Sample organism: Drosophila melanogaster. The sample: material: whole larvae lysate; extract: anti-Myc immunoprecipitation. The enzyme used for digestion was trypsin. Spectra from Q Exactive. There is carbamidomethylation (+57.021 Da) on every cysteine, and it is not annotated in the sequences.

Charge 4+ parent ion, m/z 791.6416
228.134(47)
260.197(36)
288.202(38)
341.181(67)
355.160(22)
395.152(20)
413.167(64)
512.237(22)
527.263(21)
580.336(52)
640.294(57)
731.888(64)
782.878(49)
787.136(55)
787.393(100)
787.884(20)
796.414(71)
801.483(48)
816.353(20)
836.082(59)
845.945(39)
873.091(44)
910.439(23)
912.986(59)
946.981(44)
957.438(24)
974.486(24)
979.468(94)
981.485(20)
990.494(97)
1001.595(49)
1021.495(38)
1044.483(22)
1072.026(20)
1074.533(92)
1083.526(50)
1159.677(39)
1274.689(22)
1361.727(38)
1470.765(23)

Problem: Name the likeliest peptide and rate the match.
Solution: QVSDVEPDKWSSDVETSDGTSIKQEGVLK
Reliability: 0.90

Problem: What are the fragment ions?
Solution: b2 = 228.13 | y2 = 260.20 | int PDK = 341.18 | b4-NH3 = 413.17 | b5-NH3 = 512.24 | int PDKW = 527.26 | y11^2+ = 580.34 | b6-H2O = 640.29 | y14^2+ = 731.89 | prec-H2O^4+ = 787.14 | prec-NH3^4+ = 787.39 | y15^2+ = 796.41 | y7 = 801.48 | y23^3+ = 836.08 | y16^2+ = 845.95 | y18^2+ = 946.98 | y27^3+ = 979.47 | y19-H2O^2+ = 981.49 | y19^2+ = 990.49 | y9 = 1001.60 | y20-H2O^2+ = 1074.53 | y20^2+ = 1083.53 | y11 = 1159.68 | y12 = 1274.69 | y13 = 1361.73

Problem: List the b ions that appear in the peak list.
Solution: b2.

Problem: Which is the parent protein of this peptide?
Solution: Putative cuticle protein LCP6 (Lcp6, P92184), residues 26 to 54.

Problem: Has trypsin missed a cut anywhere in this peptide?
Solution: 2: after K9 and K23.

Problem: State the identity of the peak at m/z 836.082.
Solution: Assignment for m/z 836.082: y23^3+, i.e. the last 23 residues (PDKWSSDVETSDGTSIKQEGVLK), charge 3+.